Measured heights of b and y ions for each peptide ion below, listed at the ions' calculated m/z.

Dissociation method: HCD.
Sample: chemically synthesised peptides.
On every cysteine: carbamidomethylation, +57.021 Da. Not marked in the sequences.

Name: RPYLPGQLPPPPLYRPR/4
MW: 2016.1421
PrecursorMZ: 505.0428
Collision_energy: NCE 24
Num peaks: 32
254.16 1 b2
265.66 1 b4^2
272.17 1 y2
300.18 1 y7^3
314.18 1 b5^2
332.53 1 y8^3
342.70 1 b6^2
364.88 25 y9^3
401.24 1 y6^2
402.58 1 y10^3
406.72 11 b7^2
417.22 1 b3
449.77 10 y7^2
463.27 8 b8^2
464.27 1 y12^3
496.62 1 y13^3
498.29 17 y8^2
511.79 1 b9^2
530.31 13 b4
546.82 100 y9^2
603.36 8 y10^2
627.36 1 b5
667.39 1 y11^2
684.38 4 b6
695.90 1 y12^2
744.43 1 y13^2
801.47 1 y6
812.44 27 b7
882.50 1 y15^2
898.53 3 y7
925.53 7 b8
995.58 1 y8

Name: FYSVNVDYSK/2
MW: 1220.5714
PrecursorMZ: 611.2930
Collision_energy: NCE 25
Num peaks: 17
147.11 2 y1
234.14 5 y2
311.14 44 b2
397.21 9 y3
398.17 12 b3
412.71 1 y7^2
456.23 1 y8^2
497.24 1 b4
512.24 11 y4
537.76 5 y9^2
611.30 15 y5
710.35 1 b6
725.35 25 y6
824.41 14 y7
911.45 100 y8
988.44 1 b8
1074.51 9 y9

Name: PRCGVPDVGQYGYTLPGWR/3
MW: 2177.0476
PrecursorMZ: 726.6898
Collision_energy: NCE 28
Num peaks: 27
175.12 12 y1
254.16 3 b2
258.14 14 y4^2
391.68 13 b7^2
418.22 6 y3
441.22 8 b8^2
469.73 5 b9^2
515.27 100 y4
533.76 36 b10^2
570.28 46 b5
615.29 16 b11^2
628.36 30 y5
643.80 14 b12^2
667.33 5 b6
725.33 10 b13^2
729.40 33 y6
775.86 11 b14^2
782.36 21 b7
804.89 14 y14^2
832.40 15 b15^2
881.43 19 b8
892.47 19 y7
938.45 19 b9
949.49 58 y8
1041.00 10 y18^2
1066.51 19 b10
1112.55 29 y9

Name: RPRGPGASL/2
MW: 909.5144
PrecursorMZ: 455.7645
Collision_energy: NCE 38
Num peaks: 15
132.10 58 y1
219.13 73 y2
234.15 6 b4^2
254.16 40 b2
311.18 14 b6^2
346.70 21 b7^2
347.19 20 y4
390.22 50 b8^2
410.26 4 b3
444.25 14 y5
501.27 9 y6
621.36 5 b6
657.37 17 y7
692.40 8 b7
754.42 100 y8

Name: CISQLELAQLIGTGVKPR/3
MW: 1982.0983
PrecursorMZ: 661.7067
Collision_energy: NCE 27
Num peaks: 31
175.12 1 y1
272.17 3 y2
274.12 19 b2
357.72 2 y7^2
361.15 4 b3
400.27 2 y3
414.26 2 y8^2
470.80 1 y9^2
489.21 3 b4
534.83 2 y10^2
556.36 3 y5
570.35 6 y11^2
602.30 2 b5
626.89 8 y12^2
657.40 3 y6
691.41 18 y13^2
714.43 17 y7
731.34 3 b6
747.95 20 y14^2
811.98 10 y15^2
827.51 10 y8
844.42 2 b7
855.50 100 y16^2
912.04 3 y17^2
915.46 1 b8
940.59 4 y9
1043.52 3 b9
1068.65 3 y10
1139.69 3 y11
1156.60 1 b10
1252.77 1 y12

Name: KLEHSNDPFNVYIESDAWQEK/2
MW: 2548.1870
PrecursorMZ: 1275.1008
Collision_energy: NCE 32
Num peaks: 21
508.29 26 b4
590.29 36 y4
591.78 18 b10^2
641.31 12 b11^2
661.33 40 y5
722.85 15 b12^2
824.39 100 b7
843.91 14 b14^2
863.39 30 y7
863.41 30 y14^2
944.94 10 b16^2
980.46 13 b17^2
992.43 37 y8
1089.99 14 y18^2
1105.52 19 y9
1182.55 22 b10
1268.58 41 y10
1281.62 35 b11
1444.69 17 b12
1557.77 17 b13
1725.81 43 y14

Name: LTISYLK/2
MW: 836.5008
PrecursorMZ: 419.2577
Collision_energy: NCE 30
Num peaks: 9
147.11 19 y1
215.14 36 b2
260.20 31 y2
312.19 2 y5^2
423.26 21 y3
510.29 65 y4
578.32 3 b5
623.38 100 y5
724.42 95 y6

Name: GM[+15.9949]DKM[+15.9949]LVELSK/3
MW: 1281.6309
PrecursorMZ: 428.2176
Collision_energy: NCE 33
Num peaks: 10
147.11 100 y1
234.14 43 y2
298.11 4 b5^2
347.23 18 y3
448.19 7 b4
476.27 48 y4
525.25 18 b9^2
575.34 17 y5
595.22 19 b5
708.31 15 b6

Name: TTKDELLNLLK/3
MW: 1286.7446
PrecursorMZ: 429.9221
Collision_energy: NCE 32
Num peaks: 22
147.11 61 y1
187.14 1 y3^2
203.10 12 b2
223.62 1 b4^2
244.17 1 y4^2
260.20 79 y2
288.14 4 b5^2
300.71 2 y5^2
344.68 2 b6^2
373.28 32 y3
446.22 25 b4
487.32 100 y4
543.33 8 y9^2
575.27 63 b5
593.86 7 y10^2
600.41 78 y5
688.35 48 b6
713.49 8 y6
801.44 4 b7
842.53 5 y7
915.48 3 b8
957.56 22 y8